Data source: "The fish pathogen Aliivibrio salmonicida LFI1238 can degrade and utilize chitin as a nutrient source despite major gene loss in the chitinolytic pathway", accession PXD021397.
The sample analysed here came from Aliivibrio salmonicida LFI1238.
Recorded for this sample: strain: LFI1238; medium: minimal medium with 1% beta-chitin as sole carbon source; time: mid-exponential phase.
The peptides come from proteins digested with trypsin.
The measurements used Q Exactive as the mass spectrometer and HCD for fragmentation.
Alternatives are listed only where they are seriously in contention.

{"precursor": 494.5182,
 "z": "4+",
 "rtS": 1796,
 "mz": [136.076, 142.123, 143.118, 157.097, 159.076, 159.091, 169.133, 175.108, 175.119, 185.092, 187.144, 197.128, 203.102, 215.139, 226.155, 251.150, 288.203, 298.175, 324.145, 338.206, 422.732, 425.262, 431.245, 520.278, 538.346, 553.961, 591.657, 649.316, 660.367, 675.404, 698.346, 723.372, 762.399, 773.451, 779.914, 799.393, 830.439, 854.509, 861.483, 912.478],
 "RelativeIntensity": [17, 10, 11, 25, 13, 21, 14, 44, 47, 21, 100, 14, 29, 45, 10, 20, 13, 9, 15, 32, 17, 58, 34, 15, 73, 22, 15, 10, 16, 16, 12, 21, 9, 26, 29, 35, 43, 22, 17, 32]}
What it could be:
  TTLTITRPDDWHLHLR	99%
Molecular formula: C88H139N27O25 | Calculated mass: 1974.0435 Da | Mass error: +0.1 ppm | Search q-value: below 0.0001 | Organism: Aliivibrio salmonicida | Order not fixed by the main ion series: T6-D10
Fragment ions: 159.091 (W immonium); 175.108 (a2); 175.119 (y1); 185.092 (b2-H2O); 187.144 (TL-CO internal); 197.128 (TL-H2O internal); 203.102 (b2); 215.139 (TL internal); 251.150 (HL internal); 288.203 (y2); 298.175 (b3-H2O); 324.145 (WH internal); 338.206 (y5(2+)); 422.732 (y6-NH3(2+)); 425.262 (y3); 431.245 (y6(2+)); 520.278 (y12(3+)); 538.346 (y4); 553.961 (y13(3+)); 591.657 (y14(3+)); 675.404 (y5); 723.372 (y11(2+)); 779.914 (y12(2+)); 830.439 (y13(2+)); 861.483 (y6)